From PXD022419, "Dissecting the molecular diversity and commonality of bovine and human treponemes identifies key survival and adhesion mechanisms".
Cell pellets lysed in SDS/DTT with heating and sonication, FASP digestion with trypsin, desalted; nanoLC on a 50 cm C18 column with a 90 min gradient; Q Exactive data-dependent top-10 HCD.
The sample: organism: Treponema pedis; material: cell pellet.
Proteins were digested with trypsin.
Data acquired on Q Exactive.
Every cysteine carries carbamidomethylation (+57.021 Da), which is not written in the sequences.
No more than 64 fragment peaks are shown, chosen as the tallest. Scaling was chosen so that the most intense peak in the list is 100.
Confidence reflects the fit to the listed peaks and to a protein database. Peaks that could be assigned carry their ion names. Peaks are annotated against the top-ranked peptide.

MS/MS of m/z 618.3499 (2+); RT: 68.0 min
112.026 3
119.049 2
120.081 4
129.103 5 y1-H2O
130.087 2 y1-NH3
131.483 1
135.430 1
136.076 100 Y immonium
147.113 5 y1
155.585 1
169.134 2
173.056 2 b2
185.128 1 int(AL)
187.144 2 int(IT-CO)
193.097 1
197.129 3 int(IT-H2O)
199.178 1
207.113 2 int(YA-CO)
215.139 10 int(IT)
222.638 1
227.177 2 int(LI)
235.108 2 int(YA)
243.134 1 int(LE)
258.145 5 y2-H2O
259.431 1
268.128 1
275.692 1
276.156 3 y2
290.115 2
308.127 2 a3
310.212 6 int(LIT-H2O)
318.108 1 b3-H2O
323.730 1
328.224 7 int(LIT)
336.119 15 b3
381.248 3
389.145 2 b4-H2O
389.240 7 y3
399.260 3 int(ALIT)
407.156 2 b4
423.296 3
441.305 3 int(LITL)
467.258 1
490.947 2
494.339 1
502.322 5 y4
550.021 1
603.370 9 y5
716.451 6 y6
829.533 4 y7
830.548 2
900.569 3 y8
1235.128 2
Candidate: DGYALITLLEK (prob. 99%)
Calculated mass: 1234.6809 Da; Error: +3.5 ppm; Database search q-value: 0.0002; Protein: Carbamate kinase (arcC, S6A0G4); Protein positions: 285-295; Observed mass: 1234.685 Da